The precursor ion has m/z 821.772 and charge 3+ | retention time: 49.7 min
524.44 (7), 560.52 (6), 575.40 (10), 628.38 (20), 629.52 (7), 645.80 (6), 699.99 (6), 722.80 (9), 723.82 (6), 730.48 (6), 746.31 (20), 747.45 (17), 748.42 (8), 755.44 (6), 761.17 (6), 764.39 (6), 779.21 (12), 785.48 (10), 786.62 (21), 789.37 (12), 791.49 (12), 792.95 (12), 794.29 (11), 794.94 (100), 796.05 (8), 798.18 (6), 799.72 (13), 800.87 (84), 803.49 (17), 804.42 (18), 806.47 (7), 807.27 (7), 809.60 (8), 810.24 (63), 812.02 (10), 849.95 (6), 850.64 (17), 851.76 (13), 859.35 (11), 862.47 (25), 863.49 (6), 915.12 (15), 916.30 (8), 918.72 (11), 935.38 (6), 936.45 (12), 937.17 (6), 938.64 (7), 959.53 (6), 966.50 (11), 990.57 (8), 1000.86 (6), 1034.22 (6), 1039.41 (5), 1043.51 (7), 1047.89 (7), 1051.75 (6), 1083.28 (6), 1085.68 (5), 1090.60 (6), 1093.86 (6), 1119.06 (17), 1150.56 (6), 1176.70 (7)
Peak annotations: 575.40: y5, 1176.70: y10, 966.50: y17 2+, 1083.28: y19 2+, 1119.06: y20 2+, 746.31: y20 3+, 779.21: y21 3+, 859.35: b8, 792.95: b14-H2O 2+
Leading candidate: QVASM[Oxidation]TKPTTIIEK[Carboxymethyl]NGDTITIK, 0.70 / something else, 0.30

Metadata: The sample material stems from Mus musculus. Recorded for this sample: strain: C57BL/6J; material: soleus muscle; treatment: hypergravity. Digestion enzyme: trypsin. Acquired on LTQ Orbitrap Elite. The fragment scans are low resolution (about ±0.5 m/z).